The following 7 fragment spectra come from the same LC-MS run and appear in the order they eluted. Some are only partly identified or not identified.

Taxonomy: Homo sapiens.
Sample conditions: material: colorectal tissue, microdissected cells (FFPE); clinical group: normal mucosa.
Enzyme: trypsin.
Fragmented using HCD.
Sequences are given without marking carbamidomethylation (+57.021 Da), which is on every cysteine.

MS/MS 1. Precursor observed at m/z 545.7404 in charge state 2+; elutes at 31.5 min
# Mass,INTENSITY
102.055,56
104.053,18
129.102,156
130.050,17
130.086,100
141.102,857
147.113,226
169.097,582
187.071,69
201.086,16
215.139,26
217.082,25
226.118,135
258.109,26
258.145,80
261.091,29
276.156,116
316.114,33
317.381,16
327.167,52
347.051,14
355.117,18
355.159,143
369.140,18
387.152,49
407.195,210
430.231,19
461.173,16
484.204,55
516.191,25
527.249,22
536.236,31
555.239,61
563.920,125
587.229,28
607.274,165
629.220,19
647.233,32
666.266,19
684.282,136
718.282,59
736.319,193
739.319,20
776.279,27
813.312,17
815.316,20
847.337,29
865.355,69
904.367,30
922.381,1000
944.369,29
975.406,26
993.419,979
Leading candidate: PAGEEAEMEK [0.99]
Fragment assignments:
922.381	y8
993.419	y9
141.102	a2
169.097	b2
147.113	y1
407.195	y3
736.319	y6
607.274	y5
129.102	y1-H2O
355.159	b4
684.282	b7
226.118	b3
276.156	y2
130.086	y1-NH3
258.145	y2-H2O
865.355	y7
187.071	internal GE
555.239	b6
102.055	imm(E)
484.204	b5
327.167	a4
387.152	internal AGEE
316.114	internal GEE
536.236	y4
904.367	y8-H2O
261.091	internal EM
944.369	b9
258.109	internal AGE
975.406	y9-H2O
527.249	a6
815.316	b8
666.266	b7-H2O
104.053	imm(M)
461.173	internal EAEM
201.086	internal EA

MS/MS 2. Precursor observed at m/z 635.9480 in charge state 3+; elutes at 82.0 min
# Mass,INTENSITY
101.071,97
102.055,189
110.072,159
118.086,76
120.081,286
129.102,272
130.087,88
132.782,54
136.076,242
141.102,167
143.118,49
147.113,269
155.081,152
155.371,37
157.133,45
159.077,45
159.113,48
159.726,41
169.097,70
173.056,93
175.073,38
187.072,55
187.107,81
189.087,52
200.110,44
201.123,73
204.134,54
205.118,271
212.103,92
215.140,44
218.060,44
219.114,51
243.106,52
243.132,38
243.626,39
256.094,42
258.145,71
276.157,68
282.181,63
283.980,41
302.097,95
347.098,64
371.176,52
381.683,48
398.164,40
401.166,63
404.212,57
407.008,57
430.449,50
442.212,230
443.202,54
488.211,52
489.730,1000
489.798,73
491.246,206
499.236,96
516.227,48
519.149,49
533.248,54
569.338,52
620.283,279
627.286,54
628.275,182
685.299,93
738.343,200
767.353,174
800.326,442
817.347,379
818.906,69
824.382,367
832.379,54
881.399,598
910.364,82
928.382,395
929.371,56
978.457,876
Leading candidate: APLCGEGDQPGGFESQEK [0.99]
Fragment assignments:
489.730	y9++
978.457	y9
881.399	y8
800.326	b8
928.382	b9
824.382	y7
120.081	imm(F)
620.283	y5
129.102	y1-H2O
147.113	y1
442.212	b4
491.246	y4
102.055	imm(E)
628.275	b6
767.353	y6
141.102	a2
155.081	internal PG
101.071	imm(Q)
499.236	b5
302.097	internal EGD
685.299	b7
173.056	internal GD
212.103	internal PGG
130.087	y1-NH3
910.364	b9-H2O
258.145	y2-H2O
169.097	b2
276.157	y2
282.181	b3
404.212	y3
187.072	internal GE
371.176	internal PLC
488.211	internal PGGFE
159.077	internal GE-CO
218.060	internal CG
398.164	internal GDQP

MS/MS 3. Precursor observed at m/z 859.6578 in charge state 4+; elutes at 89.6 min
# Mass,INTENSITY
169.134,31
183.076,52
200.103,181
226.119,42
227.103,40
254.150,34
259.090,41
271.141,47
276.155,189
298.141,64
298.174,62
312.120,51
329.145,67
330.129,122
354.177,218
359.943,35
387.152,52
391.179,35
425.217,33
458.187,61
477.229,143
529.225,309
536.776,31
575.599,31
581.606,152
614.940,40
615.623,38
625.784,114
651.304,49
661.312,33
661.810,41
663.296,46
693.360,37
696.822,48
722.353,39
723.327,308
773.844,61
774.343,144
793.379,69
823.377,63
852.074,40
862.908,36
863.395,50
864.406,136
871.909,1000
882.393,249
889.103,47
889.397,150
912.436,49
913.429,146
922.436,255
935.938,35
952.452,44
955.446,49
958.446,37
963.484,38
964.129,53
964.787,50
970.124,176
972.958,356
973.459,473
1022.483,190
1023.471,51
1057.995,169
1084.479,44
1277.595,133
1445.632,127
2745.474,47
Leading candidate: AQEEAPQQPEAAAAVTTPVTPAGHGHPEAN[Deamidated]SNEK [0.65]; else AQEEAPQQPEAAAAVTTPVTPAGHGHPEANSN[Deamidated]EK [0.35]
Positional isomers that this scan does not fully resolve.
Fragment assignments, taking the likeliest candidate:
871.909	y17++
973.459	y19++ isotope
972.958	y19++
529.225	b5
723.327	y14++
922.436	y18++
882.393	b8
354.177	internal PQQ
1022.483	y20++
276.155	y2
200.103	b2
1057.995	y21++
581.606	y17+++
889.397	y8
913.429	y18-H2O++
477.229	y4
1277.595	y26++
1445.632	y14
330.129	internal EEA
329.145	b3
298.141	internal EAP
823.377	y16++
298.174	internal TPV
458.187	b4
773.844	y15++
387.152	internal QEE
183.076	b2-NH3
312.120	b3-NH3
863.395	y17-NH3++
651.304	internal PQQPEA
663.296	y6
226.119	internal PQ
259.090	internal EE
852.074	y26+++
227.103	internal PE
862.908	y17-H2O++

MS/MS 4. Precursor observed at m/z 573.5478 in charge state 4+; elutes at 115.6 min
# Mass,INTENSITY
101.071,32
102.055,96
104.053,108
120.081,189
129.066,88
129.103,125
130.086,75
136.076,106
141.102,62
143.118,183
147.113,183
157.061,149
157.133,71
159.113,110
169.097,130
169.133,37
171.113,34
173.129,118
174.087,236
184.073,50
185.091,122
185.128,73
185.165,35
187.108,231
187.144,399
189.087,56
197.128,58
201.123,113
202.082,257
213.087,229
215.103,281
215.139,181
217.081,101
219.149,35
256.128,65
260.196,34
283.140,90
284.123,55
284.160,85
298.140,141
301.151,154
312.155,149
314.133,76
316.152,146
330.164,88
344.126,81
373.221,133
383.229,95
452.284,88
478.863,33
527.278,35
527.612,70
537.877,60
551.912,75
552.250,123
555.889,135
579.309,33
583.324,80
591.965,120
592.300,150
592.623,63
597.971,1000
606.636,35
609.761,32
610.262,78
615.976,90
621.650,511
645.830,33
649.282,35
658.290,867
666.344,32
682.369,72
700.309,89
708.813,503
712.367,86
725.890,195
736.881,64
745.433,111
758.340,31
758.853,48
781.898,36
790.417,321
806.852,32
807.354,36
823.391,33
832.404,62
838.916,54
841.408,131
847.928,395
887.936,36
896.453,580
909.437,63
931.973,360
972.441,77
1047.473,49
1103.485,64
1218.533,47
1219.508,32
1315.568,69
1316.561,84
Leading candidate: VDTIAPDESFSRLDAGRVNTK [0.99]
Fragment assignments:
597.971	y16+++
896.453	y16++
621.650	y17+++
847.928	y15++
931.973	y17++
790.417	y14++
215.103	b2
187.108	a2
725.890	y13++
120.081	imm(F)
147.113	y1
312.155	internal DTI-H2O
316.152	b3
298.140	b3-H2O
373.221	y7++
129.103	y1-H2O
745.433	y7
102.055	imm(E)
383.229	internal TIAP
330.164	internal DTI
130.086	y1-NH3
284.123	internal APD
838.916	y15-H2O++
781.898	y14-NH3++
887.936	y16-NH3++
527.278	y14+++
823.391	b8-H2O
579.309	b6-H2O

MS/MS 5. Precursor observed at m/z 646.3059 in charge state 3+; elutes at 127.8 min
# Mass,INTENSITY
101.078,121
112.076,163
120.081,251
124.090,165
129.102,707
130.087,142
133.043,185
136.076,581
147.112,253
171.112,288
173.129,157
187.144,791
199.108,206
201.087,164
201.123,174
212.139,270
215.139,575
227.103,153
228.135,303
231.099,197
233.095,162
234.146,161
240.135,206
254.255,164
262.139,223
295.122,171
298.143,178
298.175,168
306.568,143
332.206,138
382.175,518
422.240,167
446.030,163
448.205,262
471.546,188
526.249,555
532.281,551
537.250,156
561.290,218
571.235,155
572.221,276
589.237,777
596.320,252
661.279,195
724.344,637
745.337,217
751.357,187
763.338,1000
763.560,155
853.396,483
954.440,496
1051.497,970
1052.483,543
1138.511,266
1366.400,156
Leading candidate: VQSNCPLSPTEYLGEDK [0.99]
Fragment assignments:
1051.497	y9
589.237	b5
129.102	y1-H2O
724.344	y6
136.076	imm(Y)
526.249	y9++
954.440	y8
853.396	y7
228.135	b2
572.221	b5-NH3
1138.511	y10
448.205	y4
147.112	y1
262.139	y2
561.290	y5
133.043	imm(C(cam))
298.143	b3-NH3
298.175	internal PLS
571.235	b5-H2O
130.087	y1-NH3

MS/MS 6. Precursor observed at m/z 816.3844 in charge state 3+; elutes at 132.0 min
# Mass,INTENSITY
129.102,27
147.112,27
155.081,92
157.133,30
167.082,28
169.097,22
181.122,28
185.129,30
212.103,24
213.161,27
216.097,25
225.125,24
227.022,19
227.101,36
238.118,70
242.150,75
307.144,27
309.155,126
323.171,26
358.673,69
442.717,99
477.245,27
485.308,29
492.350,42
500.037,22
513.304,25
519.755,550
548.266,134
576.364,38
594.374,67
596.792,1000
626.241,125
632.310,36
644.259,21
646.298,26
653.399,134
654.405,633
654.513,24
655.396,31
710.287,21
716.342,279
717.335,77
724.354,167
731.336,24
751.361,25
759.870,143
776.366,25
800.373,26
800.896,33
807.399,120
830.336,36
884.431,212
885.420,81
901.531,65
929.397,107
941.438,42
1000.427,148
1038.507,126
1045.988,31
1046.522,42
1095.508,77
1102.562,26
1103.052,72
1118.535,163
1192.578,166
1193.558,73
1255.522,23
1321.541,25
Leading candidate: EN[Deamidated]GENVWVAPSAPGPGPAPCTGGPK [0.80]; else ENGEN[Deamidated]VWVAPSAPGPGPAPCTGGPK [0.20]
Positional isomers that this scan does not fully resolve.
Fragment assignments, taking the likeliest candidate:
596.792	y13++
519.755	y11++
716.342	y7
884.431	y9
724.354	y16++
1192.578	y13
1000.427	b9
759.870	y17++
548.266	y12++
309.155	internal PGPG
1038.507	y11
626.241	b6-H2O
929.397	b8
442.717	y9++
155.081	internal PG
1095.508	y12
358.673	y7++
941.438	y10
830.336	b7
632.310	y14++
800.896	y18-NH3++
147.112	y1
129.102	y1-H2O
477.245	internal PGPGPA
323.171	internal APGP
216.097	internal TGG
751.361	y17-NH3++
212.103	internal GPG
169.097	internal AP
644.259	b6

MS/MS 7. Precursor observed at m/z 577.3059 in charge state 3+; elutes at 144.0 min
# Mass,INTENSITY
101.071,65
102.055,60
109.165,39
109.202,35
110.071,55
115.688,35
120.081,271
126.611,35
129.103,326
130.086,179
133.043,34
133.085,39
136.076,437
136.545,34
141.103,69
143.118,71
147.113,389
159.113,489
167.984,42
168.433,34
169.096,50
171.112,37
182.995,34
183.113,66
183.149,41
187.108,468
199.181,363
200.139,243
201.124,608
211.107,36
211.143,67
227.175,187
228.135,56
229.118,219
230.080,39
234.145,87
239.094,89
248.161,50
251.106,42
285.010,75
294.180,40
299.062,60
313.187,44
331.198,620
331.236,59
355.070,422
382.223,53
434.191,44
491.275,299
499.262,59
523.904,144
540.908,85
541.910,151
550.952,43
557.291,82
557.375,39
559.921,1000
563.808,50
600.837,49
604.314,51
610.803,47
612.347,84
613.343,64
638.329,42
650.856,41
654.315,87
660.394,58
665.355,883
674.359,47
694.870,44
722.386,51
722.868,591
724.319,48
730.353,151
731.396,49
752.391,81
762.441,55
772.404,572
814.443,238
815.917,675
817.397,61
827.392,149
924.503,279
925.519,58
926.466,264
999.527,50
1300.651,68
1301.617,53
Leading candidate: VSVN[Deamidated]ERVMPICLPSK [0.99]
Fragment assignments:
665.355	y11++
815.917	y14++
331.198	y3
722.868	y12++
772.404	y13++
159.113	a2
187.108	b2
147.113	y1
129.103	y1-H2O
814.443	y7
130.086	y1-NH3
234.145	y2
102.055	imm(E)
604.314	y5
169.096	b2-H2O
600.837	y10++
313.187	y3-H2O
133.043	imm(C(cam))